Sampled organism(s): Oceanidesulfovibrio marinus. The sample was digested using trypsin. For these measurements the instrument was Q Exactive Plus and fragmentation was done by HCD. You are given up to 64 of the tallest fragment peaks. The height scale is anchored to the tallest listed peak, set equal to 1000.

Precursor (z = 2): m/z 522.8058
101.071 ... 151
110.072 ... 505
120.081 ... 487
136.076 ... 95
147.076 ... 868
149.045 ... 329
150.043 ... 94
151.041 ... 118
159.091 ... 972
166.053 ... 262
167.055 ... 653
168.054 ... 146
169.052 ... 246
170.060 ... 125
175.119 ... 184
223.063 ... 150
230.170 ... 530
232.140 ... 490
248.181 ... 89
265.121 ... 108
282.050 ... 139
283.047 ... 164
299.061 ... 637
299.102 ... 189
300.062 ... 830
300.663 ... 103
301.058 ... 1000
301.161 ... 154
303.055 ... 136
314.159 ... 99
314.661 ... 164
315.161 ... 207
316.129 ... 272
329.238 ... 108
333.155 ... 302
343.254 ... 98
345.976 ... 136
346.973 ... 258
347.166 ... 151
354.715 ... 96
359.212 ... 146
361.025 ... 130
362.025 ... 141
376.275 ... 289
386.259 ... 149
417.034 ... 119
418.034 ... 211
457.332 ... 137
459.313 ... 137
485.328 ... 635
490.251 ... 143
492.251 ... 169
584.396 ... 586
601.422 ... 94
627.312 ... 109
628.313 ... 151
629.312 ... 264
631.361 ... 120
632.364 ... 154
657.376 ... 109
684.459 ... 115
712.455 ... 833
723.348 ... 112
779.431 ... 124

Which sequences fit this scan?
[TMT6plex]-VGVVQWQ [98%]

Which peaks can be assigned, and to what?
Imm-W (159.091), y1 (147.076), b5 (712.455), b3 (485.328), b4 (584.396), intact tag (230.170), y2 (333.155), y2-NH3 (316.129), Imm-Q (101.071), b2 (386.259), a3 (457.332), a5 (684.459), b1 (329.238)

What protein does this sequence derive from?
GNAT family N-acetyltransferase (E8L03_20065, A0ABX6NKE5), residues 227 to 233 (shared; other genes: 1).

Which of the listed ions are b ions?
b1, b2, b3, b4 and b5.

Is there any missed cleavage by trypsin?
Missed sites: 0.

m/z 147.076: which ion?
The peak at m/z 147.076 belongs to y1, i.e. the last residue (Q), charge 1+.